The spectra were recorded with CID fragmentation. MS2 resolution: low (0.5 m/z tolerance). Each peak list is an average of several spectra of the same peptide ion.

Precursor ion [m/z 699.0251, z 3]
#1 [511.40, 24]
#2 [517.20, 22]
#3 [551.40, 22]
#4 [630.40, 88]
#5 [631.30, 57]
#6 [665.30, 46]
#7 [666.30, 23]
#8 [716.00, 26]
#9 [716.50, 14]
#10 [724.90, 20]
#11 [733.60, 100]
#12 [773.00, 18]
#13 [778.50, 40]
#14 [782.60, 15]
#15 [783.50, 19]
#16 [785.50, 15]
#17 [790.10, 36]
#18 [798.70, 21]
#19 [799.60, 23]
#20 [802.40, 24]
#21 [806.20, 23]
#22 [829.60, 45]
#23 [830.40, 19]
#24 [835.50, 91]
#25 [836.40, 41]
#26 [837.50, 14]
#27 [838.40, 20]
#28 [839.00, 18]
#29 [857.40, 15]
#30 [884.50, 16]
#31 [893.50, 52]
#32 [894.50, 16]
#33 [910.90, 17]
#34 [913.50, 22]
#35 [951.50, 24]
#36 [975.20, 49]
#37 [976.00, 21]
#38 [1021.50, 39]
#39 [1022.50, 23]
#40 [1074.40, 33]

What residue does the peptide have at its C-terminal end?
K (lysine).

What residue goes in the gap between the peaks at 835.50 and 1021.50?
The spacing of 186.00 matches tryptophan (W), whose residue mass is 186.08.

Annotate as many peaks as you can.
511.40 y8²⁺; 517.20 b4; 551.40 y4; 630.40 b5; 665.30 y5; 666.30 y5 iso1; 716.00 b13²⁺; 733.60 y13²⁺; 773.00 b14²⁺; 778.50 y6; 790.10 y14²⁺; 802.40 b7; 829.60 b15²⁺; 835.50 y7; 836.40 y7 iso1; 884.50 b16-H2O²⁺; 893.50 b16²⁺; 910.90 y16²⁺; 975.20 b17²⁺; 1021.50 y8; 1022.50 y8 iso1; 1074.40 b10

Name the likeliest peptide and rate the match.
FQQLLGDGSQWGLNLQYK
Confidence in the match: 0.99

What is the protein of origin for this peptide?
Glucose-1-phosphate thymidylyltransferase 1 (rfbA, P37744), residues 64 to 81.

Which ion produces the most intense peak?
m/z 733.60 is identified as y13²⁺, representing the last 13 residues (GDGSQWGLNLQYK), charge 2+.